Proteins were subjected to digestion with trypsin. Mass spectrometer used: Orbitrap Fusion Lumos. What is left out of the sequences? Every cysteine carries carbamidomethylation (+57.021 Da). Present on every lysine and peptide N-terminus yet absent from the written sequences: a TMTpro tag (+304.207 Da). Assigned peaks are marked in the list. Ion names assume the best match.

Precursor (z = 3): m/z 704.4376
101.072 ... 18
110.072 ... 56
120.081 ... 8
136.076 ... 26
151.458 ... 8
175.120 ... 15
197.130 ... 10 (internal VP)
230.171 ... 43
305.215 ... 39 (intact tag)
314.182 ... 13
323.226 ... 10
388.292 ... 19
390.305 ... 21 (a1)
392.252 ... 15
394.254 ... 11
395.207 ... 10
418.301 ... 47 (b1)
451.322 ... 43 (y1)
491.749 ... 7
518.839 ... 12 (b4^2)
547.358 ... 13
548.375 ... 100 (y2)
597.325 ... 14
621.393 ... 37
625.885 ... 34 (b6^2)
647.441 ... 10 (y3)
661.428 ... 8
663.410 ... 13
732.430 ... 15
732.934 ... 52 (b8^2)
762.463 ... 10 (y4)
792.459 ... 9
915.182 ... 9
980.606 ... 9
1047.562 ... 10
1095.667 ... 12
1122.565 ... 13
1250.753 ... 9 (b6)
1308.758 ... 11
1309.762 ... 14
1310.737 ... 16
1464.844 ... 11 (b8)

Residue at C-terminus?
The residue is lysine (K).

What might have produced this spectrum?
IKGEVDVDVPK [99%]

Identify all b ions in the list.
b1, b4, b6 and b8.